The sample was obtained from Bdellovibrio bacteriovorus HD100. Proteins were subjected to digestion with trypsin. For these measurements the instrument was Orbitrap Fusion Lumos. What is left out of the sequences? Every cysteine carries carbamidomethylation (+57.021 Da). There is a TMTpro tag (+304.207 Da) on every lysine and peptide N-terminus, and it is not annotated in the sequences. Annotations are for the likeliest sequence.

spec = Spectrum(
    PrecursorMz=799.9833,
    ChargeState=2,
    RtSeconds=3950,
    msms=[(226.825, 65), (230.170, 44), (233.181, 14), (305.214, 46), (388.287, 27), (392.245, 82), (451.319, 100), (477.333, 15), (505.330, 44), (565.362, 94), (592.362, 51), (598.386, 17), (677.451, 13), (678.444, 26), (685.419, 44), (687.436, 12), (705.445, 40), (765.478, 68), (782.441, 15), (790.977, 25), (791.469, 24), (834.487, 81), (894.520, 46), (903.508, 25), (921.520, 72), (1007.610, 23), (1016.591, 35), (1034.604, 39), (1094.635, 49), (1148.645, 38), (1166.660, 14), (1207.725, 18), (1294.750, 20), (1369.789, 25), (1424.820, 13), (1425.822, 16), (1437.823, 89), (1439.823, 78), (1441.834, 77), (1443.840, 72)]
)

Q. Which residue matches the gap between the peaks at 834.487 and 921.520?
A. With a residue mass of 87.032, serine (S) matches the gap of 87.033.

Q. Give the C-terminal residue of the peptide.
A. Lysine, written K.

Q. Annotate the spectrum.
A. 305.214 whole tag, 392.245 b1, 451.319 y1, 477.333 a2, 505.330 b2, 565.362 y2, 592.362 b3, 677.451 a4, 678.444 y3, 687.436 b4-18, 705.445 b4, 765.478 y4, 790.977 precursor-18^2, 791.469 precursor-17^2, 834.487 b5, 894.520 y5, 903.508 b6-18, 921.520 b6, 1007.610 y6, 1016.591 b7-18, 1034.604 b7, 1094.635 y7, 1148.645 b8, 1207.725 y8

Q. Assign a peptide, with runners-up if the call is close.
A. SISLESINK
ID confidence: confident, 99%

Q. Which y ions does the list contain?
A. y1, y2, y3, y4, y5, y6, y7 and y8.

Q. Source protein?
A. ABC-type antimicrobial peptide transporter, ATPase component (Bd1111, Q6MNW9), residues 219 to 227.

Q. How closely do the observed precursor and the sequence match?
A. The error is -1.0 ppm relative to the theoretical m/z of 799.9841.

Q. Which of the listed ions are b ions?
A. b1, b2, b3, b4, b5, b6, b7 and b8.